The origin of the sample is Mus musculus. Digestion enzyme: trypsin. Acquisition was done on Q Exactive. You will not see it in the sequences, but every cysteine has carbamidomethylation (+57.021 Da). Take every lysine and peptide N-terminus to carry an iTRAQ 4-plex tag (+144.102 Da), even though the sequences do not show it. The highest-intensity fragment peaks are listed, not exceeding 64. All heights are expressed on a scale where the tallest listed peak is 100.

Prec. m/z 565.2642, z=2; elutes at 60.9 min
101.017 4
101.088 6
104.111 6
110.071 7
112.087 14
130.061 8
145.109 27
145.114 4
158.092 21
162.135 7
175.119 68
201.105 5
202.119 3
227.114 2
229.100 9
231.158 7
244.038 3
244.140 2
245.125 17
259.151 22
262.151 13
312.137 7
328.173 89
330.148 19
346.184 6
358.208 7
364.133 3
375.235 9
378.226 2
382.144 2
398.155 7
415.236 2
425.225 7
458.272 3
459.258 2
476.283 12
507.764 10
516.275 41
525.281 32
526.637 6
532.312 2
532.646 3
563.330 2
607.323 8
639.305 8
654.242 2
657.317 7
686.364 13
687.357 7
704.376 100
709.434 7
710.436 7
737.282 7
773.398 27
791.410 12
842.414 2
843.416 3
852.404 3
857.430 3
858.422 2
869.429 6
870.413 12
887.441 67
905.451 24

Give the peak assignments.
112.087 immonium R-NH3, 145.109 intact tag, 158.092 y1-NH3+, 175.119 y1+, 201.105 int PM-CO, 229.100 int PM, 231.158 a1+, 244.140 y2-H2O+, 245.125 y2-NH3+, 259.151 b1+, 262.151 y2+, 312.137 int PMT-H2O, 328.173 b2-H3PO4+, 330.148 int PMT, 358.208 y3-NH3+, 375.235 y3+, 398.155 a2+, 425.225 b3-H3PO4+, 458.272 y4-H2O+, 459.258 y4-NH3+, 476.283 y4+, 516.275 prec-H3PO4++, 607.323 y5+, 654.242 b4+, 657.317 b5-H3PO4+, 686.364 y6-H2O+, 704.376 y6+, 737.282 b5-H2O+, 773.398 y7-H3PO4+, 857.430 b7-H3PO4+

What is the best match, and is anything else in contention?
NS[+79.9663]PMTISR, probability 99%

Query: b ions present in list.
b1 and b4.

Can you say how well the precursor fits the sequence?
Compared with the calculated m/z (565.2633), the error amounts to +1.6 ppm.

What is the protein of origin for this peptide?
Telomeric repeat-binding factor 2 (Terf2, O35144), residues 398 to 405.